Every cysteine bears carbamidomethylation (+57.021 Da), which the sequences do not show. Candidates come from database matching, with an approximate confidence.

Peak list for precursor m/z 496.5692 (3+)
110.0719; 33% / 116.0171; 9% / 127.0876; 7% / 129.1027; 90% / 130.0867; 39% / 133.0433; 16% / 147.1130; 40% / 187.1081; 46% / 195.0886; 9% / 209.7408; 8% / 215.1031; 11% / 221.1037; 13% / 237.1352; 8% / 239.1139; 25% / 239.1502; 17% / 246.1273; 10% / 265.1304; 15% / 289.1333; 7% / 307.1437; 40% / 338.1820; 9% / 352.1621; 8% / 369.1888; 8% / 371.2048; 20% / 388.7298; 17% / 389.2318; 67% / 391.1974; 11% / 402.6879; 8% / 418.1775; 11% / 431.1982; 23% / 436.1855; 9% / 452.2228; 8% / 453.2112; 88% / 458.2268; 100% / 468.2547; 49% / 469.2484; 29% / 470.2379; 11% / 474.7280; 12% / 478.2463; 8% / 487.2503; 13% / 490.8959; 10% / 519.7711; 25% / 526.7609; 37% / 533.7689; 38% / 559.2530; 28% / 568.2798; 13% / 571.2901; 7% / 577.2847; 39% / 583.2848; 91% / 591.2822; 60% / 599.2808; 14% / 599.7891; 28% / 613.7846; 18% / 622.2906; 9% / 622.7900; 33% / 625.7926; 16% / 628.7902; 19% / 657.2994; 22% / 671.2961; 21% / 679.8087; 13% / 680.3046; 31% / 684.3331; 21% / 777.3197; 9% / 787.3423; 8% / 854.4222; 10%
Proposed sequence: DVRPDTPRDECK
Confidence: confident, 99%
Close rivals: n/a
Modified residues: only the fixed ones
Error: +1.6 ppm
Explained intensity: 59%
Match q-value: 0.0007
Precursor neutral mass: 1486.686 Da
Stretches of unproven order: none
Interpreted peaks: 129.1027 y1-18; 130.0867 y1-17; 133.0433 immonium C(cam); 147.1130 y1; 187.1081 a2; 215.1031 b2; 289.1333 y2-18; 307.1437 y2; 369.1888 int RPD; 371.2048 b3; 391.1974 b7(2+); 402.6879 y6(2+); 418.1775 y3-18; 436.1855 y3; 453.2112 y7(2+); 458.2268 y11(3+); 468.2547 b4; 469.2484 b8(2+); 470.2379 int RPDT; 490.8959 precursor-17(3+); 526.7609 b9(2+); 559.2530 y9(2+); 583.2848 b5; 591.2822 b10(2+); 628.7902 y10-17(2+); 671.2961 b11(2+); 684.3331 b6; 787.3423 y6-17

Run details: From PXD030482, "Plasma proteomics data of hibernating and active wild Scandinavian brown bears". The sample material stems from Ursus arctos arctos. Conditions of this sample: material: blood plasma (EDTA); extract: 50K MWCO filter permeate. The protein sample was treated with trypsin for digestion. Instrument used: Q Exactive HF. Fragmentation used: HCD.